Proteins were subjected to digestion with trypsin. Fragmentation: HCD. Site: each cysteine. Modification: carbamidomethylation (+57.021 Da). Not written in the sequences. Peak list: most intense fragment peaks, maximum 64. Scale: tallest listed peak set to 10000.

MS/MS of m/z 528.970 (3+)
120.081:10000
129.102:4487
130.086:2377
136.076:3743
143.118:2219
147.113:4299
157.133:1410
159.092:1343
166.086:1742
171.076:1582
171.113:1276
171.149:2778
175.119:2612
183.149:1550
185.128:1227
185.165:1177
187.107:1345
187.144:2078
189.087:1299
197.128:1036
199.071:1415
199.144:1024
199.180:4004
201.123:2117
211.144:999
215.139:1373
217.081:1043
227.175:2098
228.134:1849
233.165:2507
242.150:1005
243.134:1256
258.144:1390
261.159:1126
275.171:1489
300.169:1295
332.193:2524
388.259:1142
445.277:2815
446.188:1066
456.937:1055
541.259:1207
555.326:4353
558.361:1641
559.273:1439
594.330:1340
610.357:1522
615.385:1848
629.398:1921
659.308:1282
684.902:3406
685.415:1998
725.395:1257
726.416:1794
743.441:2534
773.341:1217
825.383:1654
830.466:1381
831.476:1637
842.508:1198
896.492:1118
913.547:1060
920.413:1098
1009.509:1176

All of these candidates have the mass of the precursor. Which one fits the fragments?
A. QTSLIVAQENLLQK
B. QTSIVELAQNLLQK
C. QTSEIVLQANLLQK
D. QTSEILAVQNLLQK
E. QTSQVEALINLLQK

D; QTSEILAVQNLLQK.

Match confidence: 99%
Matched peaks:
129.102,y1-H2O
147.113,y1
743.441,y6
130.086,y1-NH3
615.385,y5
726.416,y6-NH3
275.171,y2
559.273,b5
258.144,y2-NH3
541.259,b5-H2O
842.508,y7
388.259,y3
446.188,b4
913.547,y8